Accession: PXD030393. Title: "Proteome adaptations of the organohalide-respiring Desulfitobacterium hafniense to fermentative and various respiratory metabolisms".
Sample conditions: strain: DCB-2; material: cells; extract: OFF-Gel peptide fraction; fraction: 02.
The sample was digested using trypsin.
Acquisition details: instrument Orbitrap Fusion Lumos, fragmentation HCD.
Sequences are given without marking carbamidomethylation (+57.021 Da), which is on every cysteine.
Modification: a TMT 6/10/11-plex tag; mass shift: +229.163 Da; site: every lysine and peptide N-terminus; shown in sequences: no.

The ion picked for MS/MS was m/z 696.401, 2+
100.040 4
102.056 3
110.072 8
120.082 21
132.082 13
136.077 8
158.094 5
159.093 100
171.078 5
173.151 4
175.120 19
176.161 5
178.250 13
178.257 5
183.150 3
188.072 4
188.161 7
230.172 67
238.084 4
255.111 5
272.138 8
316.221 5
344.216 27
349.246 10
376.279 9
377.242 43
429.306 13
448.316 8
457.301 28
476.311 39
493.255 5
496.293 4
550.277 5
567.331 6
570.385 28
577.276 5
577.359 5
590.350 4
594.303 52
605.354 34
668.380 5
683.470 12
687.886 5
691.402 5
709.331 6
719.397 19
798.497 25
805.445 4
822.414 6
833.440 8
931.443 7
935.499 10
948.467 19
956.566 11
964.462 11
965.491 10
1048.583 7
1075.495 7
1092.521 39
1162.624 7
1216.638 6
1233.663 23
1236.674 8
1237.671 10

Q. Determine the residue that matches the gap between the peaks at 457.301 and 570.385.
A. The residue matching the gap of 113.084 is leucine or isoleucine (L/I), residue mass 113.084.

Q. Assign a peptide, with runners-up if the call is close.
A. NLLIDTGFNR
Certainty: 0.99
Lower-ranked matches: none close

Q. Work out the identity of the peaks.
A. imm F (120.08), y(1)-NH3 (158.09), y(1) (175.12), cleaved tag (230.17), y(2)-NH3 (272.14), a(1) (316.22), b(1) (344.22), a(2) (429.31), b(2) (457.30), y(4) (493.26), b(3) (570.39), y(5)-NH3 (577.28), y(5) (594.30), b(4) (683.47), precursor-NH3++ (687.89), y(6) (709.33), b(5) (798.50), y(7) (822.41), y(8) (935.50), b(7) (956.57), y(9) (1048.58)

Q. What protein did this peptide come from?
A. Beta-lactamase domain protein (Dhaf_4704, B8FXU8), residues 35 to 44.